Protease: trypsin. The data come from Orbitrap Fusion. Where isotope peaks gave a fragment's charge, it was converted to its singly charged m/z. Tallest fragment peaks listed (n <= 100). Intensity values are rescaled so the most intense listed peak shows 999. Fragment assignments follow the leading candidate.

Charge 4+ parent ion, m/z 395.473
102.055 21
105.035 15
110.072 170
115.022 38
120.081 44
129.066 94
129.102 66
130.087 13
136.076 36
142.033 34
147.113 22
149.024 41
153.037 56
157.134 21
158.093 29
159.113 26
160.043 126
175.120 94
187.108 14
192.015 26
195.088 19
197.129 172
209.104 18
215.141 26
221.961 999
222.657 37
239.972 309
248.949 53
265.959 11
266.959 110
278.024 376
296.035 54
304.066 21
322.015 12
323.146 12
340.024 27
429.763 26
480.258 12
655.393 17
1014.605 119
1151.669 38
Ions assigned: [(175.120, "y1+ +R"), (222.657, "y3++ +IR"), (429.763, "y7++"), (1014.605, "y9+ +GV"), (1151.669, "y10+ +H"), (158.093, "y1-NH3+"), (655.393, "y5-NH3+"), (102.055, "a1+"), (215.141, "a2+"), (110.072, "Imm-H")]
Proposed peptides:
1. EINAHGVSVVEIRR	fairly confident
Modifications: none | Formula: C67H115N23O21 | Bond coverage: 5 of 13 | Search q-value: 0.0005 | Stretches of unproven order: E1-A4, G6-V7, S8-E11, I12-R13